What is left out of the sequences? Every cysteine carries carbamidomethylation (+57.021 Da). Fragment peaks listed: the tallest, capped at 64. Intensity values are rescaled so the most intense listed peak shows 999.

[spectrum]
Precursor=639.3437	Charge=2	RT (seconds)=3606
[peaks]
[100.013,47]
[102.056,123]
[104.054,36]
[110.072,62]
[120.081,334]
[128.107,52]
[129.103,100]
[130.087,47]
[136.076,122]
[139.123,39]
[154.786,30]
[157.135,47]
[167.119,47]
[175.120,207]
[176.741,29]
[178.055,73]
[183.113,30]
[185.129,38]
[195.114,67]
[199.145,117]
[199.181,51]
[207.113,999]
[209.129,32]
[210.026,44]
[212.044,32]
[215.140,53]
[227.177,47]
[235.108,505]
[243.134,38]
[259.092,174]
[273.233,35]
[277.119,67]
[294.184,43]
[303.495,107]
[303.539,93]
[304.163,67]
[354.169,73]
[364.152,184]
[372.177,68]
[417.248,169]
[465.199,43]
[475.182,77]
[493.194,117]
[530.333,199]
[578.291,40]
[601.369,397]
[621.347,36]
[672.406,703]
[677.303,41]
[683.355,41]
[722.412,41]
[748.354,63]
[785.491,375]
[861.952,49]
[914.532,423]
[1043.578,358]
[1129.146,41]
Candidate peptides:
1. SFEELAAIIER, probability 99%
Modified residues: none
Chemical formula: C57H92N14O19
Theoretical neutral mass: 1276.6663 Da
Error: +5.1 ppm
Intensity explained: 79%
Bond coverage: 9 of 10
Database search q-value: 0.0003
Observed mass: 1276.673 Da
Order not shown by the fragments: S1-F2
Ions assigned:
102.056	imm. E
120.081	imm. F
157.135	int(LA-CO)
175.120	y1
185.129	int(LA)
199.181	int(II-CO)
207.113	a2
215.140	int(EL-CO)
227.177	int(II)
235.108	b2
243.134	int(EL)
259.092	int(EE)
277.119	int(FE)
304.163	y2
354.169	int(EEL-H2O)
364.152	b3
372.177	int(EEL)
417.248	y3
465.199	a4
475.182	b4-H2O
493.194	b4
530.333	y4
601.369	y5
672.406	y6
748.354	b7
785.491	y7
914.532	y8
1043.578	y9

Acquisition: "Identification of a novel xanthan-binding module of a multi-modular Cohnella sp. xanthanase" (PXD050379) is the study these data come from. The sample under study is from Cohnella sp. The digesting enzyme was trypsin. Note that the data were acquired on Q Exactive HF with HCD fragmentation.